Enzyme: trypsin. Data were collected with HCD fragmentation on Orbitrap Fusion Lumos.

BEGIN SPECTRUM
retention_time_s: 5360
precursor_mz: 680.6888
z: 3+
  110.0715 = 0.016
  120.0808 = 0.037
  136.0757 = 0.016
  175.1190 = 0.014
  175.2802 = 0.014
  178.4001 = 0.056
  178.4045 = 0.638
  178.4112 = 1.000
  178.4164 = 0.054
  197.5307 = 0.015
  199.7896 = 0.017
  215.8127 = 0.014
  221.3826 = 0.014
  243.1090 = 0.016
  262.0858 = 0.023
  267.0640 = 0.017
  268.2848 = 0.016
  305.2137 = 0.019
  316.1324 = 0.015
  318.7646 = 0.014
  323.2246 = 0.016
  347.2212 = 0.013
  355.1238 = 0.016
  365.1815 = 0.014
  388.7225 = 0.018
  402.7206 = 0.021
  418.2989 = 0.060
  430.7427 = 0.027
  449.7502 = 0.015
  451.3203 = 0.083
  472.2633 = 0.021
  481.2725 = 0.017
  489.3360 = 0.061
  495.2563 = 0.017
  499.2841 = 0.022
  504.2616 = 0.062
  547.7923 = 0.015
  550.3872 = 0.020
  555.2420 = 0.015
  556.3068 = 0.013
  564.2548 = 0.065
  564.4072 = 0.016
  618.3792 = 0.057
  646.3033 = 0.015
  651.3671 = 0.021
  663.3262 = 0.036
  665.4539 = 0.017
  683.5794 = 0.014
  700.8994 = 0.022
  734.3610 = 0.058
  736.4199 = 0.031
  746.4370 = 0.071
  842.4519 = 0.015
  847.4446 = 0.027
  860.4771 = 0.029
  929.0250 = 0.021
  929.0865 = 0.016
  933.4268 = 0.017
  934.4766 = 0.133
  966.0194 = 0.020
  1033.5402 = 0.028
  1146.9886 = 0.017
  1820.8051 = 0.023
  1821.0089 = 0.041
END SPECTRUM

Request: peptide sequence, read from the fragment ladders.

The precursor ion (m/z 680.6888, charge 3+) has a neutral mass of 2039.045 Da.

From the C-terminus, the y series, with water plus one proton (19.018) as its origin:
y1 175.1190: +156.1012 = R
y 564.2548: +389.1358 = an unread stretch
y 663.3262: +99.0714 = V
y 734.3610: +71.0348 = A
y 847.4446: +113.0836 = L/I
y 934.4766: +87.0320 = S
y 1033.5402: +99.0636 = V
Subtracting the last y ion from MH+: 1006.51 = an unread stretch

The b ladder begins at 1.007 (a proton) and is read from the N-terminus:
b1 418.2989: +417.2916 = L/I with the terminal +304.21
b2 489.3360: +71.0371 = A
b3 618.3792: +129.0432 = E
b4 746.4370: +128.0578 = Q
b5 860.4771: +114.0401 = N

Across the two ladders, b 860.4771 to the complement of y 1033.5402: 147.04 = M(+15.99)

These steps get as far as [+304.2071]-LAEQNM[+15.9949]VSLAV<gap 389.1358>R, leaving the gaps open. L stands for leucine or isoleucine, which have the same mass.

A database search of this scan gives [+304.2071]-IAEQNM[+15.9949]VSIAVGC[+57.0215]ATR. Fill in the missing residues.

GC[+57.0215]AT accounts for the 389.1358 gap (calc. 389.137).
Total: 2039.046 Da calculated, 2039.045 Da from the precursor.

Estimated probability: 99%
Identified fragments: 934.4766: y9, 746.4370: b4, 564.2548: y5, 489.3360: b2, 418.2989: b1, 734.3610: y7, 618.3792: b3, 663.3262: y6, 860.4771: b5, 1033.5402: y10, 847.4446: y8, 305.2137: cleaved tag, 646.3033: y6-NH3, 175.1190: y1